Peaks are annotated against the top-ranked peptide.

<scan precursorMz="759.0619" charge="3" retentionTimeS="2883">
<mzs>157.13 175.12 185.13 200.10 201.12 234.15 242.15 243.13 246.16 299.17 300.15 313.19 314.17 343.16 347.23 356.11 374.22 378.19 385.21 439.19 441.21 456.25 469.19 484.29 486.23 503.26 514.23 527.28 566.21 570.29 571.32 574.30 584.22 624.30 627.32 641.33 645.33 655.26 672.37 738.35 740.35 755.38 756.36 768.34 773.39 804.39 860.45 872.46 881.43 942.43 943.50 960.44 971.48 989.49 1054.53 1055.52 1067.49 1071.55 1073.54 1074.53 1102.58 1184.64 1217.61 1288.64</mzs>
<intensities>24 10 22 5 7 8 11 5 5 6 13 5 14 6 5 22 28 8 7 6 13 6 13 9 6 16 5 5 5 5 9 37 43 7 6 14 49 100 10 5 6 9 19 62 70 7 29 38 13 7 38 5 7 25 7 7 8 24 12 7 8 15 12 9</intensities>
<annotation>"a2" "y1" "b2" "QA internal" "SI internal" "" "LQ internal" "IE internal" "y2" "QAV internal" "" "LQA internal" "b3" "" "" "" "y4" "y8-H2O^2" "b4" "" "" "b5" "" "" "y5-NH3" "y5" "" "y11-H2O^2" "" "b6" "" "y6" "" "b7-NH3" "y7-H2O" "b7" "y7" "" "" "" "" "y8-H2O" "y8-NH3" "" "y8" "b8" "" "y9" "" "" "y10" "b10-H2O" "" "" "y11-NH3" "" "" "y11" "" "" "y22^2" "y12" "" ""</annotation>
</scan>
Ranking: {"AIEAANAYSSILQAVQAAEGAAR": 0.99}
Calculated mass: 2274.1604 Da
Mass error: +1.5 ppm
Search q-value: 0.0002
Observed mass: 2274.164 Da
Residues the ladder does not order: S9-I11, G20-A21

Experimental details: The material is from Sus scrofa domesticus. Sample details: material: decellularized heart extracellular matrix hydrogel. Proteins were proteolysed with trypsin. Mass spectrometer Q Exactive HF, fragmentation HCD.